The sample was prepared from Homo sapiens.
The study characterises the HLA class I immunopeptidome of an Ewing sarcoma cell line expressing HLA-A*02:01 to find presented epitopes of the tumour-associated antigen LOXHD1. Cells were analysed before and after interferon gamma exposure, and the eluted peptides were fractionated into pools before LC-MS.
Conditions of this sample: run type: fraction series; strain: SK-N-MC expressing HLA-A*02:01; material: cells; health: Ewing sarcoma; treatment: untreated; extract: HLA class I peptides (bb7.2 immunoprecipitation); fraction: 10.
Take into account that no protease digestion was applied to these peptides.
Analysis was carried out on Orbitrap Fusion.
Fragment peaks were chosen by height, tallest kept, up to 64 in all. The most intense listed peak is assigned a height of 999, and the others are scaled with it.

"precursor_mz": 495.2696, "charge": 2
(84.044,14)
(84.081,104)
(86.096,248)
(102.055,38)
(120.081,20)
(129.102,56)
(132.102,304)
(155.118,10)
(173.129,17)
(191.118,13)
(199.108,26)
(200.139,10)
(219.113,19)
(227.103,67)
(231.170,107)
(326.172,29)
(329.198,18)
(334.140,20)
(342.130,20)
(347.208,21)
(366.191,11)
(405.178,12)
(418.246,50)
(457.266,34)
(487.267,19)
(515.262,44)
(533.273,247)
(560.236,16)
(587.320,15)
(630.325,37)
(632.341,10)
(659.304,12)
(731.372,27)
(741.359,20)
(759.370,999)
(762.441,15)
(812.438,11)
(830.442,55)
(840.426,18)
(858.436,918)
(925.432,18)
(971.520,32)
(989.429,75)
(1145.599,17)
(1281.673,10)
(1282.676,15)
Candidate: KAFADPEVL
Match probability: 0.99
Precursor mass error: +1.7 ppm; Explained intensity: 91%; Measured neutral mass: 988.525 Da
Interpreted peaks: E-H2O immonium at 84.044, K-NH3 immonium at 84.081, L/I immonium at 86.096, E immonium at 102.055, F immonium at 120.081, y1 at 132.102, internal AF-CO at 191.118, internal PE-CO at 199.108, b2 at 200.139, internal AF at 219.113, internal PE at 227.103, y2 at 231.170, internal PEV at 326.172, b3-H2O at 329.198, internal FAD at 334.140, internal DPE at 342.130, b3 at 347.208, internal AFAD at 405.178, b4 at 418.246, y4 at 457.266, b5-H2O at 515.262, b5 at 533.273, b6 at 630.325, a7 at 731.372, b7-H2O at 741.359, b7 at 759.370, a8 at 830.442, b8-H2O at 840.426, b8 at 858.436